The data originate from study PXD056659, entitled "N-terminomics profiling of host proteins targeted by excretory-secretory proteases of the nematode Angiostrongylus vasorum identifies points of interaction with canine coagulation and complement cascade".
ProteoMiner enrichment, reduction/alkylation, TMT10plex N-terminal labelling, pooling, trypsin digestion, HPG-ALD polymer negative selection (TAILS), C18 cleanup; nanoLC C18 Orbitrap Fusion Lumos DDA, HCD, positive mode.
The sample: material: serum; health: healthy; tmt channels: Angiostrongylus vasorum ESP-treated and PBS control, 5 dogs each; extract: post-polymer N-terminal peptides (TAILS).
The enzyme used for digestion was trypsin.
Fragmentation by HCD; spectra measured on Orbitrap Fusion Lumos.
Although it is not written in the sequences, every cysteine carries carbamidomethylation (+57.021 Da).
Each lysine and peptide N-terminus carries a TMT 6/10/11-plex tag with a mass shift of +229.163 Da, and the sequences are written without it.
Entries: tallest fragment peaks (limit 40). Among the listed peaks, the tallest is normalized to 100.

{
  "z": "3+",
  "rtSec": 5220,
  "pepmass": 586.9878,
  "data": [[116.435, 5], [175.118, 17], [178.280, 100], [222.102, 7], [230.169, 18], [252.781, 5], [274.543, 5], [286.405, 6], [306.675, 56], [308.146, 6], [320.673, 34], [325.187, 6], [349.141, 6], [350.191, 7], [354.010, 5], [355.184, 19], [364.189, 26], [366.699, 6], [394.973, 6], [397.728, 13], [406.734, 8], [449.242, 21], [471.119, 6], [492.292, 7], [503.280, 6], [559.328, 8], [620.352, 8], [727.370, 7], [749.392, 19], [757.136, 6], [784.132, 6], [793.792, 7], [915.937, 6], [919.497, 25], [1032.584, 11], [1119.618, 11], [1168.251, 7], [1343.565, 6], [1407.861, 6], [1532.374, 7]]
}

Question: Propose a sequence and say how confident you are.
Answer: SWHSLGIEQGFLR
ID confidence: 0.99

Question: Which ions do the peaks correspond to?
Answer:
b3^2	320.673
b4^2	364.189
y8	919.497
b6^2	449.242
y6	749.392
b4-H2O^2	355.184
intact tag	230.169
y1	175.118
y10	1119.618
y9	1032.584
y5	620.352
y4	492.292
b4	727.370
b2	503.280

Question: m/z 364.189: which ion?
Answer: The peak at m/z 364.189 is the ion b4^2, which here means the first 4 residues (SWHS), charge 2+.

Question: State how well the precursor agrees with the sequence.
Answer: From the calculated m/z, 586.9878, an error of 0.0 ppm follows.